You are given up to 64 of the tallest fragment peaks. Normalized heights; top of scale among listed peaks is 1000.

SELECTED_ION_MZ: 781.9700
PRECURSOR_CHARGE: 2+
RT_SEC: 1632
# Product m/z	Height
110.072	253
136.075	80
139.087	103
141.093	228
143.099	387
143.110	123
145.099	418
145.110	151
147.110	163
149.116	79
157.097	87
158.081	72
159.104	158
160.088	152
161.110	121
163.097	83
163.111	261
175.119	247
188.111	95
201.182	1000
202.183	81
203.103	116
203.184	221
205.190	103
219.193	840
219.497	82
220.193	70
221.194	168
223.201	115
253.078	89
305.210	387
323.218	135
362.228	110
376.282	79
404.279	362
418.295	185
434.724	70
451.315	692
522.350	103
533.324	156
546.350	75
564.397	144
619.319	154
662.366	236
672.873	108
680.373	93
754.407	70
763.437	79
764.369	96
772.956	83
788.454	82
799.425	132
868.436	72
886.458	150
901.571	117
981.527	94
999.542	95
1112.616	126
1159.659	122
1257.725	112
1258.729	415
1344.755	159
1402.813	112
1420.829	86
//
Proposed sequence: [+304.2054]-VEEHSIIK[+304.2054] (high)
Mods: an iTRAQ 8-plex tag on the N-terminus and an iTRAQ 8-plex tag on K8 | Theoretical neutral mass: 1561.9289 Da | Precursor mass error: -2.2 ppm | Share of listed intensity explained: 29% | Bonds covered: 7 of 7 | Taxon: Penaeus vannamei
Peaks accounted for: 110.072 imm(H); 305.210 whole tag; 376.282 a1; 404.279 b1; 434.724 b5-H2O(2+); 451.315 y1; 533.324 b2; 564.397 y2; 662.366 b3; 772.956 precursor-H2O(2+); 799.425 b4; 868.436 b5-H2O; 886.458 b5; 901.571 y5; 981.527 b6-H2O; 999.542 b6; 1112.616 b7; 1159.659 y7

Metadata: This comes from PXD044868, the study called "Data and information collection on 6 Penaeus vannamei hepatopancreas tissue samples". Source species: Penaeus vannamei. Proteolytic enzyme: trypsin. The data come from Q Exactive HF.